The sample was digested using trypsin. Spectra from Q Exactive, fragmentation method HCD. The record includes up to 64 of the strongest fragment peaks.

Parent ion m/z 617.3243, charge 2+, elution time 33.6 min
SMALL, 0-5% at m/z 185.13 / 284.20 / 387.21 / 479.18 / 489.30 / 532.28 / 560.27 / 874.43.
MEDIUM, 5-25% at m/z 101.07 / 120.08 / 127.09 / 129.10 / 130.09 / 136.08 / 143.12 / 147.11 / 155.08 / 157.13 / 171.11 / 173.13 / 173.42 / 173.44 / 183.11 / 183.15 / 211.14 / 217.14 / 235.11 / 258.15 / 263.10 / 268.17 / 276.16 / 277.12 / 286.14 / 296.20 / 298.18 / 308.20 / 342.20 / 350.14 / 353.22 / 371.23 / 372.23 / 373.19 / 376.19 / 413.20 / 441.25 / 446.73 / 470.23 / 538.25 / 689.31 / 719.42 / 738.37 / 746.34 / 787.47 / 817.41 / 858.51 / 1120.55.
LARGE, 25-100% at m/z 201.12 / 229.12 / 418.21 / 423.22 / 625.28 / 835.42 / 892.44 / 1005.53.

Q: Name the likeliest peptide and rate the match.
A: LDLGPLSDFEK, probability 0.99

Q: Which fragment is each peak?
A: immonium F (120.08); GP-CO internal (127.09); y1-H2O (129.10); y1-NH3 (130.09); LG-CO internal (143.12); y1 (147.11); GP internal (155.08); LG internal (171.11); PL-CO internal (183.15); a2 (201.12); PL internal (211.14); b2 (229.12); DF-CO internal (235.11); y2-H2O (258.15); DF internal (263.10); LGP internal (268.17); y2 (276.16); FE internal (277.12); DLG internal (286.14); PLS internal (298.18); b3 (342.20); SDF internal (350.14); PLSD internal (413.20); y7^2+ (418.21); y3 (423.22); y8^2+ (446.73); SDFE internal (479.18); y4 (538.25); y5 (625.28); PLSDFE internal (689.31); y6 (738.37); y7-H2O (817.41); y7 (835.42); y8-H2O (874.43); y8 (892.44); y9 (1005.53); y10 (1120.55)

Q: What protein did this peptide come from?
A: Malate dehydrogenase 1, mitochondrial (At1g53240, Q9ZP06), residues 308 to 318; it is shared, with other genes numbering 6.

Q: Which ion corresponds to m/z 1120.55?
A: The ion y10 accounts for m/z 1120.55: the last 10 residues (DLGPLSDFEK), charge 1+.

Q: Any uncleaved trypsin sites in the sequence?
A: No, none.

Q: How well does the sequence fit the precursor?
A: Error +4.2 ppm vs. calculated m/z 617.3217.